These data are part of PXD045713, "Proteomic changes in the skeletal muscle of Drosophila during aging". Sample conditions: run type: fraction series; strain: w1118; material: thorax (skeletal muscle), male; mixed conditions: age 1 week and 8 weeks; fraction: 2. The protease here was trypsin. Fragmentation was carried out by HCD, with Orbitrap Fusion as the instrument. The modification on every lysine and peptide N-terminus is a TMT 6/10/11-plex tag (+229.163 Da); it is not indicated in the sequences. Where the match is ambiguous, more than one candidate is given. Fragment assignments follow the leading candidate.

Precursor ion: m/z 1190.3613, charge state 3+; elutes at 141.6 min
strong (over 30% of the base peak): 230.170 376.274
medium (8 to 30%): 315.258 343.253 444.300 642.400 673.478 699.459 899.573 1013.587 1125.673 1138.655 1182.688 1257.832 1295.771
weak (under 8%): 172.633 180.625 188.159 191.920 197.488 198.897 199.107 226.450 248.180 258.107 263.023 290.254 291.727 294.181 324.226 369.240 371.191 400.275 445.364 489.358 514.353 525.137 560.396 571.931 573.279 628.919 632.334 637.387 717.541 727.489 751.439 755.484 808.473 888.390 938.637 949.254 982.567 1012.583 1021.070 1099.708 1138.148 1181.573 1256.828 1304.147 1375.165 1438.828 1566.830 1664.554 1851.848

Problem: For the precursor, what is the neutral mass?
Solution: With 1.00728 as the proton mass, (m/z − 1.00728) × 3 = 3568.062 Da.

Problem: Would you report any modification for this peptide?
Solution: No reportable modification.

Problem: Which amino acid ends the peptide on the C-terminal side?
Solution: Lysine, i.e. K.

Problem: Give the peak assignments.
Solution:
199.107 → internal TP
230.170 → tag ion
258.107 → internal QE
315.258 → a1
343.253 → b1
371.191 → internal LQE
376.274 → y1
444.300 → b2
489.358 → y2
560.396 → y3
628.919 → y7++
642.400 → b4
673.478 → y4
727.489 → a5
755.484 → b5
899.573 → y6
1012.583 → b7
1125.673 → b8
1182.688 → b9
1256.828 → y7
1295.771 → b10

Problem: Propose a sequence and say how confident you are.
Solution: {"ITPTLQELGIPTIEELGYDKPELALK": 0.99}